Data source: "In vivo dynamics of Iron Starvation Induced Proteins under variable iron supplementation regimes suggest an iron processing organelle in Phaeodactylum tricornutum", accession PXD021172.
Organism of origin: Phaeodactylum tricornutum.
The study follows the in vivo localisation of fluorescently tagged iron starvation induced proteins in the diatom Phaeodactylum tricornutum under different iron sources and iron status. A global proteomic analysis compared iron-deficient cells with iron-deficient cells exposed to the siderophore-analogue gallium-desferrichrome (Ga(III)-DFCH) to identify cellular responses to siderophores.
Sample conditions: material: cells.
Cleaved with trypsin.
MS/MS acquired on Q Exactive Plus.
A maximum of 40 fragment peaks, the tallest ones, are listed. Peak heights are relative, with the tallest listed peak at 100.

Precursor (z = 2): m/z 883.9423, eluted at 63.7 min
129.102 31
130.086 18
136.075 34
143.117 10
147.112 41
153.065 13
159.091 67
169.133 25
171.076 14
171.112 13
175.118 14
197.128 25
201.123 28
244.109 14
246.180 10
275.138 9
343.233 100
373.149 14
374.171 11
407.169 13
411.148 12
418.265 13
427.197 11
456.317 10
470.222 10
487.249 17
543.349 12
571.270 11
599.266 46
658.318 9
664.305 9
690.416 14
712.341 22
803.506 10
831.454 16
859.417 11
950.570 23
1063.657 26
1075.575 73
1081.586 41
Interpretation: YGWEGVPFENGIAVTK, probability 90%
Modifications: none | Chemical formula: C83H119N19O24 | Intensity explained: 38% | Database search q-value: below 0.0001 | Source protein: Uncharacterized protein (PTTT1_LOCUS34, A0A8J9RYH5) | Location: 179-194 | Protein's organism: Phaeodactylum tricornutum | Measured neutral mass: 1765.870 Da | Residues the ladder does not order: Y1-W3, E4-V6, P7-F8, E9-I12, A13-T15
Assigned peaks:
129.102: y1-H2O
130.086: y1-NH3
136.075: Y immonium
147.112: y1
159.091: W immonium
373.149: int(GWE)
374.171: int(PFE)
407.169: b3
418.265: y4
658.318: int(PFENGI)
831.454: y8
1075.575: y10